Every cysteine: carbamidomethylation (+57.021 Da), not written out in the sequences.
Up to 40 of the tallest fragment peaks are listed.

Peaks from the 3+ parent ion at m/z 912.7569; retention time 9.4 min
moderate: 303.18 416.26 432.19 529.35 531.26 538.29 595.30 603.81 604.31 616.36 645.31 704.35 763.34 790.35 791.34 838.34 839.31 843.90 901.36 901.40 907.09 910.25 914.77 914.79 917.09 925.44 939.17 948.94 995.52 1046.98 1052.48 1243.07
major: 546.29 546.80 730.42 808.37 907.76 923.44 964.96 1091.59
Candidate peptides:
1) IGTCVNYPFYNNSDPTYNSILQR (99%)
Formula: C121H178N32O39S
Precursor mass error: -5.9 ppm
Intensity explained: 58%
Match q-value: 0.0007
Protein match: Endo-1,4-beta-xylanase Z (xynZ, P10478)
Order not fixed by the main ion series: I1-C4, P8-F9, Y10-N11, N12-S13, P15-Y17, N18-S19, Q22-R23
Annotation: 303.18: y2, 416.26: y3, 529.35: y4, 730.42: y6, 1091.59: y9, 546.29: y9++, 603.81: y10++, 704.35: y12++, 964.96: y16++, 432.19: b4, 531.26: b5, 645.31: b6, 808.37: b7, 1052.48: b9, 595.30: y10-NH3++, 790.35: b7-H2O, 791.34: b7-NH3, 907.09: parent-NH3+++, 546.80: y9++ M+1

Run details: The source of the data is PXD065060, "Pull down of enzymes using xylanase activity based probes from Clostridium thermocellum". Sample organism: Acetivibrio thermocellus DSM 2360. Sample details: strain: DSM 2360; material: secretome; medium: MTC medium with cellobiose. Cleavage enzyme: trypsin. The instrument was timsTOF HT.